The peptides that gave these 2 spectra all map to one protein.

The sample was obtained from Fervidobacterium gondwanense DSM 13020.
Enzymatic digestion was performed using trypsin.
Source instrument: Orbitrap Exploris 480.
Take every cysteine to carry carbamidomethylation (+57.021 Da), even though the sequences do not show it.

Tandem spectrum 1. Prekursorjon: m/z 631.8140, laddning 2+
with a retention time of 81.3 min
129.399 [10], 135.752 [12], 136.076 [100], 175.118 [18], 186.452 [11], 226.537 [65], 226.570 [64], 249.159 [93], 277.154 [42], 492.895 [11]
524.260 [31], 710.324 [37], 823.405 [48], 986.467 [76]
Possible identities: {"LYYLADWYR": "99%"}
Ion assignments:
129.399 [10] ?, 135.752 [12] ?, 136.076 [100] immonium Y, 175.118 [18] y1, 186.452 [11] ?, 226.537 [65] ?, 226.570 [64] ?, 249.159 [93] a2, 277.154 [42] b2, 492.895 [11] ?
524.260 [31] y3, 710.324 [37] y5, 823.405 [48] y6, 986.467 [76] y7

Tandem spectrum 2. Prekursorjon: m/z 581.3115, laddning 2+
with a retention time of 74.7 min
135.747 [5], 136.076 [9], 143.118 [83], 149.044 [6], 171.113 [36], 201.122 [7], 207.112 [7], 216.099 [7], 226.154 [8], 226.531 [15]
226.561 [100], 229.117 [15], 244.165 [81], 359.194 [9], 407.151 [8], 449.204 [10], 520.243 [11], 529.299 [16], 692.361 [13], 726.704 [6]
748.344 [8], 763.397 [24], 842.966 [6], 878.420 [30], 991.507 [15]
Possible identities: {"GILDAYGLDPK": "99%"}
Ion assignments:
135.747 [5] ?, 136.076 [9] immonium Y, 143.118 [83] a2, 149.044 [6] ?, 171.113 [36] b2, 201.122 [7] internal LD-CO, 207.112 [7] ?, 216.099 [7] ?, 226.154 [8] y2-H2O, 226.531 [15] ?
226.561 [100] ?, 229.117 [15] internal LD, 244.165 [81] y2, 359.194 [9] y3, 407.151 [8] ?, 449.204 [10] internal YGLD, 520.243 [11] ?, 529.299 [16] y5, 692.361 [13] y6, 726.704 [6] ?
748.344 [8] ?, 763.397 [24] y7, 842.966 [6] ?, 878.420 [30] y8, 991.507 [15] y9

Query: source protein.
Glucose-6-phosphate isomerase (pgi, A0A1M7T726).

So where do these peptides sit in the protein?
GILDAYGLDPK (154-164), LYYLADWYR (269-277).

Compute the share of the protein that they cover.
Sequence coverage: 20/453 residues, 4%.